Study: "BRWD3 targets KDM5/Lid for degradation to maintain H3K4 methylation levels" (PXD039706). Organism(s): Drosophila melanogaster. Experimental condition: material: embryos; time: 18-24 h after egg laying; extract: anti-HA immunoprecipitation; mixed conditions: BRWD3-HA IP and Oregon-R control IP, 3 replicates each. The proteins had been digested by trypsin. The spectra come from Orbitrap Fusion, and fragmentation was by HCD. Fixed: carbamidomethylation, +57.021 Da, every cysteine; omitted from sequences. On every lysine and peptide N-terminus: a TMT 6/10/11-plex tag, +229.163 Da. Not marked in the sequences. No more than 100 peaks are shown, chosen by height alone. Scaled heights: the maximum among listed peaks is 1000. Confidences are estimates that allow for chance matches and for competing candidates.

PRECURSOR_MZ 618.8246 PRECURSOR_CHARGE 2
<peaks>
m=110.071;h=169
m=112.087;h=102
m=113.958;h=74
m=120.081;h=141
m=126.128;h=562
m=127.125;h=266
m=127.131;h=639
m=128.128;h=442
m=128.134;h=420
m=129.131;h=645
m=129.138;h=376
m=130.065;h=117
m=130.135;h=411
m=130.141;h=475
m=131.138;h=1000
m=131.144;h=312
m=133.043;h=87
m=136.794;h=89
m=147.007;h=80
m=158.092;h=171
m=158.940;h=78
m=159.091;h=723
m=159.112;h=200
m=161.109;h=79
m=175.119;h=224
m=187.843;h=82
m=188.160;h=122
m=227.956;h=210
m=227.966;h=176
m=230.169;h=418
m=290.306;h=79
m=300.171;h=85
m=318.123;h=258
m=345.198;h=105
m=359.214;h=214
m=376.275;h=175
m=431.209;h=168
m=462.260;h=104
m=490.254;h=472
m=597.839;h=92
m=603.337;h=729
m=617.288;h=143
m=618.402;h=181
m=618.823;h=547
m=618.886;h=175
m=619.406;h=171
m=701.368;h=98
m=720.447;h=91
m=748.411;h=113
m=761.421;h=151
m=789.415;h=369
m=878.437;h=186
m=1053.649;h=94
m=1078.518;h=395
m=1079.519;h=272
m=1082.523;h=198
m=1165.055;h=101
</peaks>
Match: EMIWLCR 90%
Calculated monoisotopic mass: 1235.6358 Da
Error: -0.9 ppm
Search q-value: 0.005
Species: Drosophila melanogaster
Stretches of unproven order: L5-C6
Matched peaks: 175.119 (y1) | 878.437 (y6) | 359.214 (b1) | 490.254 (b2) | 603.337 (b3) | 789.415 (b4) | 158.092 (y1-NH3) | 318.123 (y2-NH3) | 431.209 (y3-NH3) | 462.260 (a2) | 761.421 (a4) | 618.823 (precursor 2+) | 300.171 (int. IW) | 112.087 (immonium R-NH3) | 133.043 (immonium C(cam)) | 159.091 (immonium W) | 230.169 (whole tag) | 126.128 (reporter) | 127.125 (reporter) | 127.131 (reporter) | 128.128 (reporter) | 128.134 (reporter) | 129.131 (reporter) | 129.138 (reporter) | 130.135 (reporter) | 130.141 (reporter) | 131.138 (reporter) | 131.144 (reporter)